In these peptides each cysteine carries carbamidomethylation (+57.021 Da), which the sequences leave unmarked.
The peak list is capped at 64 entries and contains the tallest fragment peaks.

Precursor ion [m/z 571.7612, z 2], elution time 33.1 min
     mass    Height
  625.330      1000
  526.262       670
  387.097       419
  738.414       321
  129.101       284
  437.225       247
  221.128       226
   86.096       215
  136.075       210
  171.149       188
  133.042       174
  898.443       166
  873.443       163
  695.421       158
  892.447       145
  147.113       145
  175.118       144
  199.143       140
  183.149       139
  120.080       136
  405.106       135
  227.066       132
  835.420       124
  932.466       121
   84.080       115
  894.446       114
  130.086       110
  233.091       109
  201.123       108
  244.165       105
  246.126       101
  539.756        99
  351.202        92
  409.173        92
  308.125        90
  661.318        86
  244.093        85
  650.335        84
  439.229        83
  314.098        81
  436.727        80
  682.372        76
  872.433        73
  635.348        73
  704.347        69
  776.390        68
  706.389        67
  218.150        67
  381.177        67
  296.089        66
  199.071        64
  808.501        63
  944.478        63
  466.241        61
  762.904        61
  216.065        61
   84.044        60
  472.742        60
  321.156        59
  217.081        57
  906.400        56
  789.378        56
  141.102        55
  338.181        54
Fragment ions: 175.118 [y1 +R] | 338.181 [y2 +Y] | 439.229 [y3 +T] | 526.262 [y4 +S] | 625.330 [y5 +V] | 738.414 [y6 +I] | 898.443 [y7 +C] | 405.106 [b3 +EDC] | 321.156 [y2-17] | 227.066 [b2-18] | 387.097 [b3-18] | 217.081 [a2] | 84.044 [imm E-18] | 86.096 [imm L/I] | 133.042 [imm C(cam)] | 136.075 [imm Y]
Best match: EDCIVSTYR, probability 99%
Modified residues: only the fixed ones | Mass error: +0.4 ppm | Matched intensity: 44% | Bonds covered: 7 of 8 | Organism: Pisum sativum | Precursor neutral mass: 1141.508 Da

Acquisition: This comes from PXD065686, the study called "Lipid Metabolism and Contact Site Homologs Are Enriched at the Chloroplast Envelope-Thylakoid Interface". This sample is of Lathyrus oleraceus origin. Experimental condition: material: chloroplast membrane fraction; extract: sucrose gradient membrane fraction, in-gel tryptic digest. Enzyme: trypsin. The instrument was Orbitrap Eclipse.